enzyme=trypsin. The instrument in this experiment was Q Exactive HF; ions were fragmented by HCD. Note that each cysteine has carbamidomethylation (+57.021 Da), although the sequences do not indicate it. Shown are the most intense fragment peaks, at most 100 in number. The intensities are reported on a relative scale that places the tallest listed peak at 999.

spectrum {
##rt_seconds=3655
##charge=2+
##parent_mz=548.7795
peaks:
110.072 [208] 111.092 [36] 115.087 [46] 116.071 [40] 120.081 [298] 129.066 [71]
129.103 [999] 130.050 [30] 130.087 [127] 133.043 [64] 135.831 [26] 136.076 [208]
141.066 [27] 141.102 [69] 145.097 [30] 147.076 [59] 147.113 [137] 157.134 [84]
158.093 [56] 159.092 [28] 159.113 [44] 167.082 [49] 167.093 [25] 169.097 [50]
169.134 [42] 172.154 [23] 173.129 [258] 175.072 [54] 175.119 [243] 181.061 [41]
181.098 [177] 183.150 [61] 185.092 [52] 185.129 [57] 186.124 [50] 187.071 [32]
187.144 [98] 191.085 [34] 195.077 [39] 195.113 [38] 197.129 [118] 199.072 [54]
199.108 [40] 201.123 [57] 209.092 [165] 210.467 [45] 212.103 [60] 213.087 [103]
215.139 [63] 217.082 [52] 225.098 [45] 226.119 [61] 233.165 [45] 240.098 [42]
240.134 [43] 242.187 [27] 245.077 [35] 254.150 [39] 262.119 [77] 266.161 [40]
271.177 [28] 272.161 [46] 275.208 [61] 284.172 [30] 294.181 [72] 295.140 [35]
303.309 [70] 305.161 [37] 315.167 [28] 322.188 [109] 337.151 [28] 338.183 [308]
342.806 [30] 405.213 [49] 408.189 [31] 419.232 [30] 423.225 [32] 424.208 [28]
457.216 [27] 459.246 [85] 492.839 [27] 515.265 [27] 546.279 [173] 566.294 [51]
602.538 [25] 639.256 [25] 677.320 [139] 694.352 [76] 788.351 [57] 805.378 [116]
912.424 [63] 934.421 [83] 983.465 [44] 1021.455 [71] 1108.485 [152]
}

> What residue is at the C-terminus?
Arginine, R.

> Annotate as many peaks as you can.
175.119,y_1
338.183,y_2
566.294,y_4
694.352,y_5
912.424,y_7
983.465,y_8
185.129,b_2
272.161,b_3
158.093,y_1-NH3
677.320,y_5-NH3
254.150,b_3-H2O
157.134,a_2
136.076,Imm-Y

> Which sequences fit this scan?
  LASMQLDYR | very high

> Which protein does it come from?
Cation-independent mannose-6-phosphate receptor (Igf2r, Q07113), residues 1862 to 1870.

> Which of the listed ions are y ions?
y1, y2, y4, y5, y7 and y8.

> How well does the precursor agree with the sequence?
The m/z should be 548.7764 in theory, so the error is +5.6 ppm.

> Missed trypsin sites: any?
None present.